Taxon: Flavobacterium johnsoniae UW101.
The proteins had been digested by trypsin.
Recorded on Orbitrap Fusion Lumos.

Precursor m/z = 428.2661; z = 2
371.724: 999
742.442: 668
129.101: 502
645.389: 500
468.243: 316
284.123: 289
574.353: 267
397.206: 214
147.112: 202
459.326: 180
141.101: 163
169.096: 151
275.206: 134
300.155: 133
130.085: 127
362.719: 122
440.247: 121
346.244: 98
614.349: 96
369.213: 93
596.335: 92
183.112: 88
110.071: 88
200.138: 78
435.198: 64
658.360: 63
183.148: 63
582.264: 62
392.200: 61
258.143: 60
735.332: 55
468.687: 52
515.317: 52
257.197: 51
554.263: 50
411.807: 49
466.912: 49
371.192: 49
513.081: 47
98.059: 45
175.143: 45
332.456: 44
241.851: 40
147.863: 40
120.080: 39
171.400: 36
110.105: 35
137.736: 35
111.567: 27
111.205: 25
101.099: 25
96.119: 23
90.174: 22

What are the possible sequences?
IPADLAKK [99%]

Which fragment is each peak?
129.10 = y(1)-H2O, 130.09 = y(1)-NH3, 141.10 = PA-CO internal, 147.11 = y(1), 169.10 = PA internal, 183.15 = a(2), 200.14 = AK internal, 257.20 = y(2)-H2O, 275.21 = y(2), 284.12 = PAD internal, 300.16 = ADL internal, 346.24 = y(3), 362.72 = y(7)-H2O^2+, 369.21 = a(4), 371.19 = ADLA internal, 371.72 = y(7)^2+, 397.21 = b(4), 459.33 = y(4), 468.24 = PADLA internal, 574.35 = y(5), 596.34 = PADLAK internal, 645.39 = y(6), 742.44 = y(7)

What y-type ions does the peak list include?
y1, y2, y3, y4, y5, y6 and y7.